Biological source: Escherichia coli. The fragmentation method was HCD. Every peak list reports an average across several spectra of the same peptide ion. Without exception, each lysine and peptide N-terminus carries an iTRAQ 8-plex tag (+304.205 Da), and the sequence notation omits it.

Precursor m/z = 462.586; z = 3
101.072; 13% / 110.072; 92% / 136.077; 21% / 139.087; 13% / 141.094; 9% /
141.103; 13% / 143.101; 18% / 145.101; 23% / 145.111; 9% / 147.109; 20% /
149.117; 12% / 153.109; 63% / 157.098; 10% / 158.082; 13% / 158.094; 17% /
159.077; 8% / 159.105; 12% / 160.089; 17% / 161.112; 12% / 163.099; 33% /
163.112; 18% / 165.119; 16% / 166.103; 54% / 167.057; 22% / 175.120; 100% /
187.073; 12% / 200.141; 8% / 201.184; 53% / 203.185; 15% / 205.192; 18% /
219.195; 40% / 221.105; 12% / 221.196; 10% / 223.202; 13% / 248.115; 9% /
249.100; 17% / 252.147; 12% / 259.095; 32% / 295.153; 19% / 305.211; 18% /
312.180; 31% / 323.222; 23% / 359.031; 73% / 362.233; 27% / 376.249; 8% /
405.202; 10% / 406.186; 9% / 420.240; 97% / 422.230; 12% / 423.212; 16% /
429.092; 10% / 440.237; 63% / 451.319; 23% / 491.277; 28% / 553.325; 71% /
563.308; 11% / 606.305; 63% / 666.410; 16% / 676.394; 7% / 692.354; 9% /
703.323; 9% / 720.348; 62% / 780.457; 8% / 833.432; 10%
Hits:
1) DADNLLQHR | 99%
PTMs: only the fixed ones; Elemental formula: C51[13C]7H96N19[15N]O19; Share of listed intensity explained: 48%; Bonds covered: 8 of 8; Taxon: Escherichia coli
Peaks accounted for:
175.120  y1+
420.240  b1+
110.072  imm. H
553.325  y4+
440.237  y3+
606.305  b3+
720.348  b4+
312.180  y2+
491.277  b2+
295.153  y2-NH3+
305.211  tag ion
158.094  y1-NH3+
666.410  y5+
423.212  y3-NH3+
101.072  imm. Q
187.073  int AD
422.230  y3-H2O+
833.432  b5+
703.323  b4-NH3+
692.354  a4+
780.457  y6+
159.077  int AD-CO